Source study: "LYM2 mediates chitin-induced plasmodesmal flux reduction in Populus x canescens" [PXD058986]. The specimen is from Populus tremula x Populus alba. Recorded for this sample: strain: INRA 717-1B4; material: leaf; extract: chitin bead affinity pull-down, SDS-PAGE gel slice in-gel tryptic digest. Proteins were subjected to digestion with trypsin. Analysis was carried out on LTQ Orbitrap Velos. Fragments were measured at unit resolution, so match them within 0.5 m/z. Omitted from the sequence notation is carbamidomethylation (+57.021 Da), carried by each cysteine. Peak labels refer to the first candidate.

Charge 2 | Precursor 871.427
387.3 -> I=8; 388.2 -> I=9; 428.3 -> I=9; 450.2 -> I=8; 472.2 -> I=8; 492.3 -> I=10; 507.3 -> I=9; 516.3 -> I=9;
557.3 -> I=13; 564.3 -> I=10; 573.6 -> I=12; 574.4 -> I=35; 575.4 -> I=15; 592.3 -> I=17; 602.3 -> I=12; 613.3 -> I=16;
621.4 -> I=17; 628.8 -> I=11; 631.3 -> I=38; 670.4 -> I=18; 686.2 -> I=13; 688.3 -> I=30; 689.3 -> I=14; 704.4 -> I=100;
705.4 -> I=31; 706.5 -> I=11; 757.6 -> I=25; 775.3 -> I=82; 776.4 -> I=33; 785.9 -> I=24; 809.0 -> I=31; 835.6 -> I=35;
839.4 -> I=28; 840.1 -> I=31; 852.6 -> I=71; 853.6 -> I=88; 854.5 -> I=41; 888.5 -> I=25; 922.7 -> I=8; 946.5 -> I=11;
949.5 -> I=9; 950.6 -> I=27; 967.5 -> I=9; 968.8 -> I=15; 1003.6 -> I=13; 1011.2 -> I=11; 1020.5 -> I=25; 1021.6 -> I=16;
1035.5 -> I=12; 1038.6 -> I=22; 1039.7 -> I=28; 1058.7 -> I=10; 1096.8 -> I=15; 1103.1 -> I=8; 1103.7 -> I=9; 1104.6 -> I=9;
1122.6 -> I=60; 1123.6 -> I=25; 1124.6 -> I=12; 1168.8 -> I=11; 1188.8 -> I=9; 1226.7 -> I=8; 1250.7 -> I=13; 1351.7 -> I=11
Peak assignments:
492.3	y_4
704.4	y_6
775.3	y_7
888.5	y_8
1035.5	y_9
1122.6	y_10
967.5	b_9
1038.6	b_10
1250.7	b_12
1351.7	b_13
1104.6	y_10-H2O
949.5	b_9-H2O
950.6	b_9-NH3
1020.5	b_10-H2O
592.3	a_6
705.4	y_6 M+1
776.4	y_7 M+1
1123.6	y_10 M+1
Call: YGVNSVSFIAPDTPM[+15.9949]K
How sure: 0.90
Chemical formula: C78H120N18O25S
Theoretical neutral mass: 1740.8393 Da
Share of listed intensity explained: 37%
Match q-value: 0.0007
Order taken from the database: Y1-V6, P11-D12, P14-K16